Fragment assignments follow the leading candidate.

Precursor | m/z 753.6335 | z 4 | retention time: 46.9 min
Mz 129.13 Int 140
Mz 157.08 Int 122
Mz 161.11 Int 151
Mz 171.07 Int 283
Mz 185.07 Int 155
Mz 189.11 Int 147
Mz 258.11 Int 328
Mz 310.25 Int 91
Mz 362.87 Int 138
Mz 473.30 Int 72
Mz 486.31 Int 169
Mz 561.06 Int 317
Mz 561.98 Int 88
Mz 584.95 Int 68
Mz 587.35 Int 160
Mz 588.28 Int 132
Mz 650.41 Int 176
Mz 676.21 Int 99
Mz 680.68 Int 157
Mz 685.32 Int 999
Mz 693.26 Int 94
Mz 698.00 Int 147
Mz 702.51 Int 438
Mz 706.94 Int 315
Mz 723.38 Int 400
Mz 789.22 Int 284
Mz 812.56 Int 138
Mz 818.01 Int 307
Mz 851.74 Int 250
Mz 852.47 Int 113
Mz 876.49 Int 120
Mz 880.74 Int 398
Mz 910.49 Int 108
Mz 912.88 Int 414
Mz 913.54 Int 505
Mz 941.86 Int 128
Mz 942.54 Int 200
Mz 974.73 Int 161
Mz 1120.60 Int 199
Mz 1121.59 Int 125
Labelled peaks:
  157.08 y1-H2O
  161.11 a2
  171.07 b2-H2O
  189.11 b2
  258.11 b3-H2O
  362.87 y6^2
  486.31 y4
  561.06 y10^2 or b6
  584.95 y16^3
  587.35 y5
  650.41 y18^3
  693.26 y19^3
  812.56 y15^2
  818.01 y23^3
  851.74 y24^3
  852.47 b17^2
  876.49 y16^2
  880.74 y25^3
  910.49 y8
  912.88 y26^3
  941.86 y27^3
  974.73 y18^2
  1120.60 y10
  1121.59 y10 M+1
Leading candidate: STSPSTSSEAEPVKTVDSTPLSVHTPTLR [high]
Modifications: none; Elemental formula: C127H211N35O49; Mass error: -1.5 ppm; Bond coverage: 15 of 28; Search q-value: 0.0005; Protein: Isoform 2 of Serine/threonine-protein kinase MRCK alpha (CDC42BPA, Q5VT25-2); Order not fixed by the main ion series: S1-T2, S7-A10, P12-V13, T15-D17, S18-T19, P20-L21, S22-V23, P26-R29

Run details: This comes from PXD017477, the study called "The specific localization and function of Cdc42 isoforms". The sample is from Homo sapiens. Enzyme: trypsin. Note that the data were acquired on Orbitrap Fusion with HCD fragmentation. MS2 resolution: low (0.5 m/z tolerance).